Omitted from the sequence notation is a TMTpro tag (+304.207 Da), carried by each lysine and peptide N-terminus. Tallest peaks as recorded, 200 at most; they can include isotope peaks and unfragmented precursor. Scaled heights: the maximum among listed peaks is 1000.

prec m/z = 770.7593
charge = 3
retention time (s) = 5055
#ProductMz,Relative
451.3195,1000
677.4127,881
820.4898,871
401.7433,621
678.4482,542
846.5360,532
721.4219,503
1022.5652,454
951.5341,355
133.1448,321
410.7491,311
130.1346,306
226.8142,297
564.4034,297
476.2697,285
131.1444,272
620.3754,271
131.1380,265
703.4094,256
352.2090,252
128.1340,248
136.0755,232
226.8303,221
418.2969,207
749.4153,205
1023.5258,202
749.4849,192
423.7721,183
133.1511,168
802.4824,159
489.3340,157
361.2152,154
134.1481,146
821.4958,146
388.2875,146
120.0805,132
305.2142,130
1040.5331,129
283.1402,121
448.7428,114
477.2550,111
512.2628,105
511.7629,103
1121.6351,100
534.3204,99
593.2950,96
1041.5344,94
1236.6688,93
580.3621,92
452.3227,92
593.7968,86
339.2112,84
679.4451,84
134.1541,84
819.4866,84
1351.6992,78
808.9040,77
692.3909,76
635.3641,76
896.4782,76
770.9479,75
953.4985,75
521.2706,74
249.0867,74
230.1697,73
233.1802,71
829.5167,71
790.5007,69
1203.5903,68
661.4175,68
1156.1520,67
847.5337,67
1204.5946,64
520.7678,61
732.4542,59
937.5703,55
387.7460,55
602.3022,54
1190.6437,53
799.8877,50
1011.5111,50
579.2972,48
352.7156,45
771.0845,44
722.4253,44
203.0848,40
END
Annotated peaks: 120.0805 (imm. F), 128.1340 (reporter ion), 130.1346 (reporter ion), 131.1380 (reporter ion), 131.1444 (reporter ion), 133.1448 (reporter ion), 133.1511 (reporter ion), 134.1481 (reporter ion), 134.1541 (reporter ion), 136.0755 (imm. Y), 305.2142 (cleaved tag), 339.2112 (y3²⁺), 451.3195 (y1), 452.3227 (y1 13C), 534.3204 (b3), 580.3621 (y2), 635.3641 (b4), 677.4127 (y3), 692.3909 (b5), 749.4153 (b6), 790.5007 (y4), 896.4782 (b7), 937.5703 (y5), 953.4985 (b8), 1040.5331 (b9), 1041.5344 (b9 13C), 1203.5903 (b10), 1204.5946 (b10 13C)
Putative peptide: TGATGGFGSYVAFIPEK, firm
Precursor mass error: +0.3 ppm; Explained intensity: 35%; Precursor neutral mass: 2309.256 Da

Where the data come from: Enzyme used for proteolysis: trypsin. For these measurements the instrument was Orbitrap Fusion Lumos.